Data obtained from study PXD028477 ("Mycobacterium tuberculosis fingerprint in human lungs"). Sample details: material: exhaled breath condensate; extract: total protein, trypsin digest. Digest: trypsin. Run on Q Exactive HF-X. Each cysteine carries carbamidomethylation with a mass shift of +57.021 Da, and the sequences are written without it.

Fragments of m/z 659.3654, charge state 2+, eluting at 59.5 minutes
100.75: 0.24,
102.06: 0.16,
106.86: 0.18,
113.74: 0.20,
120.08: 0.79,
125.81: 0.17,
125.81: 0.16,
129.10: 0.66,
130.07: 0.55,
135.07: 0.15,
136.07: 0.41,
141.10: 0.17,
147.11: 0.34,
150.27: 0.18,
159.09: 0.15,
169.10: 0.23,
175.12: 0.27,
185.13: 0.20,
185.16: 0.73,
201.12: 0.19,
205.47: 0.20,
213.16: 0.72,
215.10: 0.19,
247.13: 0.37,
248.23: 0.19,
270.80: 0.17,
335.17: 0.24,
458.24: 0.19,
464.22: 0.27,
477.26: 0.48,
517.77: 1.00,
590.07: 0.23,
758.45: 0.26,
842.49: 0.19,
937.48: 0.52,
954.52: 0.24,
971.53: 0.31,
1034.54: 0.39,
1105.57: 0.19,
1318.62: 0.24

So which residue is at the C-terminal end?
Lysine, written K.

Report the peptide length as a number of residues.
The peptide has 13 residues.

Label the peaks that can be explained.
imm. E at 102.06; imm. F at 120.08; y1-H2O at 129.10; internal AP-CO at 141.10; y1 at 147.11; internal AP at 169.10; a2 at 185.16; b2 at 213.16; y3 at 335.17; internal PGGVF at 458.24; y4 at 464.22; y10²⁺ at 517.77; y9 at 937.48; y10 at 1034.54; y11 at 1105.57

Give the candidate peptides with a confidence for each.
LVAPGGVFLEMGK
Conf.: very high, 99%